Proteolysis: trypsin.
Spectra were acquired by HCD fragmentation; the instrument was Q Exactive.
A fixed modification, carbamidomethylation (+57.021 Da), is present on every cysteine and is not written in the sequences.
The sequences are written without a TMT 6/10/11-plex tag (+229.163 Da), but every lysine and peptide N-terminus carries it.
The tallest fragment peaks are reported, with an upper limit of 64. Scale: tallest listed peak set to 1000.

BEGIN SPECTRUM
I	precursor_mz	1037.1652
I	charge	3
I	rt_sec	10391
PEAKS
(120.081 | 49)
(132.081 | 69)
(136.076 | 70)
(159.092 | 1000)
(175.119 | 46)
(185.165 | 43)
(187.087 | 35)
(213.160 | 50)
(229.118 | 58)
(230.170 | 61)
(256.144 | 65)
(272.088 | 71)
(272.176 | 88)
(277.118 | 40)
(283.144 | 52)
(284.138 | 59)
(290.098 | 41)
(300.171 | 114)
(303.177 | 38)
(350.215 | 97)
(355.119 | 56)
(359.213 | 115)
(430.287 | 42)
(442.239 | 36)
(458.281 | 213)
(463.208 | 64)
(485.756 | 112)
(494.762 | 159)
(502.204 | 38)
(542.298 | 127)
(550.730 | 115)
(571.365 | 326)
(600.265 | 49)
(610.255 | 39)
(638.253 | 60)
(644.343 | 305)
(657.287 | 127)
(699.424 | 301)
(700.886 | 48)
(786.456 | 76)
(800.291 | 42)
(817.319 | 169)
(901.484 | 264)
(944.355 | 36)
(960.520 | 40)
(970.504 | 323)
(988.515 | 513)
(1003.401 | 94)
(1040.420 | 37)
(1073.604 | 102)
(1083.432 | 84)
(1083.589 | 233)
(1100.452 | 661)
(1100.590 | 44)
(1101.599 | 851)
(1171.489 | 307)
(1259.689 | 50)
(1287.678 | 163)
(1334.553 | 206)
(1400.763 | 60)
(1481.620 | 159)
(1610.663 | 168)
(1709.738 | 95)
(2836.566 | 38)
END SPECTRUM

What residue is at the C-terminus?
R, that is, arginine.

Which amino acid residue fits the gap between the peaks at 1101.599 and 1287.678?
They sit 186.079 apart, and that matches tryptophan (W) (residue mass 186.079).

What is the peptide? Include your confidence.
EVIQSDSLWLVEFYAPWCGHCQR (0.99)

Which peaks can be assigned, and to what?
y1 +R at 175.119, y2 +Q at 303.177, y3 +C at 463.208, y4 +H at 600.265, y5 +G at 657.287, y6 +C at 817.319, y7 +W at 1003.401, y7 2+ at 502.204, y8 +P at 1100.452, y8 2+ at 550.730, y9 +A at 1171.489, y10 +Y at 1334.553, y11 +F at 1481.620, y12 +E at 1610.663, y13 +V at 1709.738, b1 +E at 359.213, b2 +V at 458.281, b3 +I at 571.365, b4 +Q at 699.424, b5 +S at 786.456, b6 +D at 901.484, b7 +S at 988.515, b8 +L at 1101.599, b9 +W at 1287.678, b10 +L at 1400.763, y6-NH3 at 800.291, y8-NH3 at 1083.432, b7-H2O at 970.504, b8-H2O at 1083.589, a2 at 430.287, a7 at 960.520, a8 at 1073.604, a9 at 1259.689, int(VI-CO) at 185.165, int(VI) at 213.160, int(VE) at 229.118, int(PW-CO) at 256.144, int(SDS-H2O) at 272.088, int(LW-CO) at 272.176, int(EF) at 277.118, int(PW) at 284.138, int(SDS) at 290.098, int(LW) at 300.171, int(CGH) at 355.119, int(PWCGH) at 638.253, F immonium at 120.081, Y immonium at 136.076, W immonium at 159.092, whole tag at 230.170

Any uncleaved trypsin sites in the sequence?
No missed cleavages.